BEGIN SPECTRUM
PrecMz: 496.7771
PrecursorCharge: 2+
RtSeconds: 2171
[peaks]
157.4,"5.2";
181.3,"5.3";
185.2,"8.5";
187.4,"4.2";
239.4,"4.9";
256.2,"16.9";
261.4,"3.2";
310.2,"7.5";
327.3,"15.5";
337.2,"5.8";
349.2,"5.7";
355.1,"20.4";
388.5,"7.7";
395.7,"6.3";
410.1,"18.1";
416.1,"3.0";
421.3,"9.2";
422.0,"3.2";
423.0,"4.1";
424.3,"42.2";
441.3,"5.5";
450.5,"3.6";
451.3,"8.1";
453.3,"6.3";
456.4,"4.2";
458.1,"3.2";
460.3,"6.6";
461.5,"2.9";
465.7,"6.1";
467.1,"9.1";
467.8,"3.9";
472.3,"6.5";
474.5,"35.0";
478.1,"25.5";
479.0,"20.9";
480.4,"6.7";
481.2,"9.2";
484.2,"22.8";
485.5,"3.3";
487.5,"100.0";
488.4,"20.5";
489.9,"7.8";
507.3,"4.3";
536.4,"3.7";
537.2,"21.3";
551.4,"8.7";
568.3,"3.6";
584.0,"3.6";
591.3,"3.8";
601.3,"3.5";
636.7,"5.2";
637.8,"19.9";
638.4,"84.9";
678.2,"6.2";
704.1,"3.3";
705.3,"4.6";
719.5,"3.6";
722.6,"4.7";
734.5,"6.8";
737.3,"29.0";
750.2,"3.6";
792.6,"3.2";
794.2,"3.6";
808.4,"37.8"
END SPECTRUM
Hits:
- SPAVTLNER(+6) (confidence 99%)
Modifications: a heavy SILAC label on R9
Mass error: +0.3 ppm
Matched intensity: 53%
Cleavages seen: 7 of 8
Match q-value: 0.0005
Stretches of unproven order: S1-P2
Ion assignments: precursor-H2O++ (487.5); y5+ (638.4); y3+ (424.3); y7+ (808.4); y6+ (737.3); y4+ (537.2); b4+ (355.1); b3+ (256.2); a4+ (327.3); b6-H2O+ (551.4); b2+ (185.2); y2+ (310.2); b4-H2O+ (337.2); y1+ (181.3); b5+ (456.4); y6-H2O+ (719.5)

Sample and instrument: The sample was taken from Mus musculus. Experimental condition: strain: TtT/GF; material: cultured cells; silac mix: vehicle (light) and TGFβ (heavy); fraction: fraction 10. Proteins were cut into peptides with trypsin. The experiment used LTQ Orbitrap as its mass spectrometer. MS2 resolution: low (0.5 m/z tolerance).